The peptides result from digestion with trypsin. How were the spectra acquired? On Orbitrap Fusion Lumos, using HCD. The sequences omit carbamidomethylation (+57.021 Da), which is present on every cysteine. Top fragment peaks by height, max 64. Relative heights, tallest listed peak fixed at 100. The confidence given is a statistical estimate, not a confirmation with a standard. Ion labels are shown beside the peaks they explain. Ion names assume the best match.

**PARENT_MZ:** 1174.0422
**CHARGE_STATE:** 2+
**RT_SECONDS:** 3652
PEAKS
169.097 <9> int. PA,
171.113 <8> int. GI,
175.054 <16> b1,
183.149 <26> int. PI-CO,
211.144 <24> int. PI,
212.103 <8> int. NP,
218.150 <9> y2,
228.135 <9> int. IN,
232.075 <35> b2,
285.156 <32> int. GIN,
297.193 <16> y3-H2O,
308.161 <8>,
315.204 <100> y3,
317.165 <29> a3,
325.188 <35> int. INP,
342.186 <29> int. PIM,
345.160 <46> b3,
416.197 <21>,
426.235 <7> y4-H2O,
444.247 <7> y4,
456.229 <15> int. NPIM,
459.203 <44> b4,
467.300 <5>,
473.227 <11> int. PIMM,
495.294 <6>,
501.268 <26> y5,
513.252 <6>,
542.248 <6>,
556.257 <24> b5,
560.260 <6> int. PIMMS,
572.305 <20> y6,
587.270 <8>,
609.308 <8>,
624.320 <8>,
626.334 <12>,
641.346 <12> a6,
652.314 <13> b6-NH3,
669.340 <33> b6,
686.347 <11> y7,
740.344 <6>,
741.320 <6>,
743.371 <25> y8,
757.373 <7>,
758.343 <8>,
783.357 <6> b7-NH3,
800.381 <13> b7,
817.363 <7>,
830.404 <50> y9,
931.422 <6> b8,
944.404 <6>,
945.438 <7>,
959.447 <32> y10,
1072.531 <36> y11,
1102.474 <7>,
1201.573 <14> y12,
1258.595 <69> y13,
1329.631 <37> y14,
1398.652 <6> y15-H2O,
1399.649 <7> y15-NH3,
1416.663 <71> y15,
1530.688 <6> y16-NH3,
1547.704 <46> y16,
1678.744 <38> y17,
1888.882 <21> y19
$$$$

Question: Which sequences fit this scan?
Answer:
  (carb)-MGINPIMMSAGELESGNAGEPAK	90%

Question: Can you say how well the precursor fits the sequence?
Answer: The mass error is +1.9 ppm, as the calculated m/z is 1174.0400.

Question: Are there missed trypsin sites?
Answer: Zero missed sites.